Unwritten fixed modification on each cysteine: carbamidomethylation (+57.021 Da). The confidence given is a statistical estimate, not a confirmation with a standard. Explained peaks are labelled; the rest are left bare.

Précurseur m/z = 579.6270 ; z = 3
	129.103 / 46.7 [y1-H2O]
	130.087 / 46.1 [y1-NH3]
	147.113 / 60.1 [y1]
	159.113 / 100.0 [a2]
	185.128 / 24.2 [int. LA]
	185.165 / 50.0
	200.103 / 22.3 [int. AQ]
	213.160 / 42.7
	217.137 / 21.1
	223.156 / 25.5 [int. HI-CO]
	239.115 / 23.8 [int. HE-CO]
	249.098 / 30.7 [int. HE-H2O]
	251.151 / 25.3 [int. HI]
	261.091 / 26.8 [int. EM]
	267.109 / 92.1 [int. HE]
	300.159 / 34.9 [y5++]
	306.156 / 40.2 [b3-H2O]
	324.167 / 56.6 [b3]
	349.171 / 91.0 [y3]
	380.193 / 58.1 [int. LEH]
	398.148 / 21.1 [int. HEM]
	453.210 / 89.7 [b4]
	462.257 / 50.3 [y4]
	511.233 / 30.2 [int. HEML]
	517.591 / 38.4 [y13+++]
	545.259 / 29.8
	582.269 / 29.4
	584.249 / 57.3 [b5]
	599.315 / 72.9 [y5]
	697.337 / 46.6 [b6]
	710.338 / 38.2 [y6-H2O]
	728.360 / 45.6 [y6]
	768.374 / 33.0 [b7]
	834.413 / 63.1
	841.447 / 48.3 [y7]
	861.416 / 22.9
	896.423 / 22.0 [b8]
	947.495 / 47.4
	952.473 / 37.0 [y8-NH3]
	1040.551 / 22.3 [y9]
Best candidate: SVHEMLAQLEHISDK
Confidence: very strong
PTMs: none
Monoisotopic mass: 1735.8563 Da
Share of listed intensity explained: 83%
Bond coverage: 12 of 14
Organism: Caenorhabditis elegans
Measured neutral mass: 1735.859 Da

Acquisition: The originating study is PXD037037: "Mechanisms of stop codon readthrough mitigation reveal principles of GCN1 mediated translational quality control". Species listed for the study: Caenorhabditis elegans and Homo sapiens. Protease used: trypsin. Spectra from Q Exactive HF, fragmentation method HCD.